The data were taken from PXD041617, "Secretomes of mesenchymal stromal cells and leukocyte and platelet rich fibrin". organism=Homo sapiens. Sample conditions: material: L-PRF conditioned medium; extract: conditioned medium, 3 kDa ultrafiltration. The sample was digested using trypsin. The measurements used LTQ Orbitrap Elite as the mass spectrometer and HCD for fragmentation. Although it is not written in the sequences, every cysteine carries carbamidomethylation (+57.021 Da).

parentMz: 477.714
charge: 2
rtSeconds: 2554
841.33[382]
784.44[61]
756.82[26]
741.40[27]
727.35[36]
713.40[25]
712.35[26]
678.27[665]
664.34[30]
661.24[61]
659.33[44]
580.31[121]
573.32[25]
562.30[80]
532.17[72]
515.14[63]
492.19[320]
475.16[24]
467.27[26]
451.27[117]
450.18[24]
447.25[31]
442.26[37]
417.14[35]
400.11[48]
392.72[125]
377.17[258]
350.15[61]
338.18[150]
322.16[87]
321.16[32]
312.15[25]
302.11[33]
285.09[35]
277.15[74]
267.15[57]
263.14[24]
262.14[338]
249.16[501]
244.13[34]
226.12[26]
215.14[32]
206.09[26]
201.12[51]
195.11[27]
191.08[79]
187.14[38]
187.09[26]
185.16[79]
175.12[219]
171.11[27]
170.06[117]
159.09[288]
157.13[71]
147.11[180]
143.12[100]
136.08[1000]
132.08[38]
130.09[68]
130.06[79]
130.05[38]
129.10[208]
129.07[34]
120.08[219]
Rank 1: IYWDDDK
Match confidence: 99%
Other contenders: n/a
PTMs: none
Explained intensity: 64%
Species: Homo sapiens
Measured neutral mass: 953.413 Da
Peptide ends: one end was not made by the enzyme
Peak labels: {"y1-H2O": 129.10, "y1-NH3": 130.09, "immonium Y": 136.08, "y1": 147.11, "immonium W": 159.09, "y2-H2O": 244.13, "a2": 249.16, "y2": 262.14, "b2": 277.15, "WD internal": 302.11, "YW-CO internal": 322.16, "YW internal": 350.15, "y3": 377.17, "WDD internal": 417.14, "y4-NH3": 475.16, "y4": 492.19, "WDDD internal": 532.17, "y5-NH3": 661.24, "y5": 678.27, "y6": 841.33}